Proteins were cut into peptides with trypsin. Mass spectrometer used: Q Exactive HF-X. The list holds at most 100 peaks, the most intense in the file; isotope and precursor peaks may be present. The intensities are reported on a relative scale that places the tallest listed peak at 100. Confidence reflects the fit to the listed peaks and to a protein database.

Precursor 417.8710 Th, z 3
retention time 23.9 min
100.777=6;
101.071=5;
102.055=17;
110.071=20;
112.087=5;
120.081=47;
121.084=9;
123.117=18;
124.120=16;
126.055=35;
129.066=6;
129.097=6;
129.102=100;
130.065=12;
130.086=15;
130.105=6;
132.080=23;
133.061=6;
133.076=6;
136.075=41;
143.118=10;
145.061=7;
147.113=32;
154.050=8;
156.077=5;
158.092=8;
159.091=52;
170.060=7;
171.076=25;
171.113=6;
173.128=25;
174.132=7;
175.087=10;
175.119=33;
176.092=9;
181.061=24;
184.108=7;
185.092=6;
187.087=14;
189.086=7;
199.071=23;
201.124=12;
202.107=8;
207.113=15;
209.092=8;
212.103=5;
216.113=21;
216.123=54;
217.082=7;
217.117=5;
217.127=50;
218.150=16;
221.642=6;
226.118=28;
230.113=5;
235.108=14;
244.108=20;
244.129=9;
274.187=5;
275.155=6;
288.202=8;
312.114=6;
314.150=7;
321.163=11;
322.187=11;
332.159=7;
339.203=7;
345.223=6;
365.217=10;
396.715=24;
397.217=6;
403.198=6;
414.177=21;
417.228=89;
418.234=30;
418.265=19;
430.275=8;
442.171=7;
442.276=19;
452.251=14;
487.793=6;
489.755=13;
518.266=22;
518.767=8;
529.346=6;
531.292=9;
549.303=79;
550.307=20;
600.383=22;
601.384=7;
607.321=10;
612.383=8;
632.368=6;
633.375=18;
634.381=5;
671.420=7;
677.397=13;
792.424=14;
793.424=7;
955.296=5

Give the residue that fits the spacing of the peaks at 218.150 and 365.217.
Taking the difference yields 147.067, in agreement with phenylalanine (F), residue mass 147.068.

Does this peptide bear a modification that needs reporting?
None to report.

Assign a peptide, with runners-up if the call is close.
ESGWDKPSFAK (very strong)

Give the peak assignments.
* 129.10 = y1-H2O
* 549.30 = y5
* 159.09 = immonium W
* 120.08 = immonium F
* 147.11 = y1
* 396.72 = y7++
* 199.07 = b2-H2O
* 518.27 = y9++
* 550.31 = y5 M+1
* 102.06 = a1
* 218.15 = y2
* 130.09 = y1-NH3
* 792.42 = y7
* 452.25 = y4
* 677.40 = y6
* 489.76 = y8++
* 201.12 = y2-NH3
* 365.22 = y3
* 121.08 = immonium F M+1
* 531.29 = y5-H2O
* 518.77 = y9++ M+1
* 793.42 = y7 M+1
* 339.20 = y6++
* 332.16 = int PSF
* 217.08 = b2
* 189.09 = a2
* 314.15 = int PSF-H2O
* 442.17 = b4-H2O
* 130.11 = y1-H2O M+1
* 275.16 = y5++
* 397.22 = y7++ M+1
* 403.20 = int PSFA

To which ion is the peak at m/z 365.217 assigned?
The peak at m/z 365.217 comes from y3, that is, the last 3 residues (FAK), charge 1+.

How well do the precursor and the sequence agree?
The computed m/z is 417.8717; the error is therefore -1.6 ppm.

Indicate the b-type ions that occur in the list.
b2.